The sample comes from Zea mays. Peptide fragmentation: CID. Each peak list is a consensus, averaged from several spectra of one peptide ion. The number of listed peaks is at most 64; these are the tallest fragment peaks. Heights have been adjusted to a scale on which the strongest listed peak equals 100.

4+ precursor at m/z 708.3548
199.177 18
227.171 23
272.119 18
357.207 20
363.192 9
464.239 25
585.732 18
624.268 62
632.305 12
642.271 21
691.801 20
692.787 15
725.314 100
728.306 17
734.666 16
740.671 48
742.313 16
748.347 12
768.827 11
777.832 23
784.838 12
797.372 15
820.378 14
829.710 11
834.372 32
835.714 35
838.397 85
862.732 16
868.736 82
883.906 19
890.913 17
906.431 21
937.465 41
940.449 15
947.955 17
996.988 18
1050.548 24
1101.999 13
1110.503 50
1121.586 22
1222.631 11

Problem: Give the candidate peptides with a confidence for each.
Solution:
1. LLVDGIPHEDHMNHTALVLTC[Carbamidomethyl]TSTR	confident, 99%

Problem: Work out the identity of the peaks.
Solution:
363.192 y3 +STR
464.239 y4 +T
624.268 y5 +C[Carbamidomethyl]
725.314 y6 +T
838.397 y7 +L
937.465 y8 +V
1050.548 y9 +L
1121.586 y10 +A
1222.631 y11 +T
1110.503 y19(2+)
740.671 y19(3+)
797.372 y21(3+) +GI
835.714 y22(3+) +D
868.736 y23(3+) +V
906.431 y24(3+) +L
227.171 b2 +LL
890.913 b16(2+)
996.988 b18(2+) +LV
1101.999 y19-17(2+)
199.177 a2
272.119 internal VDG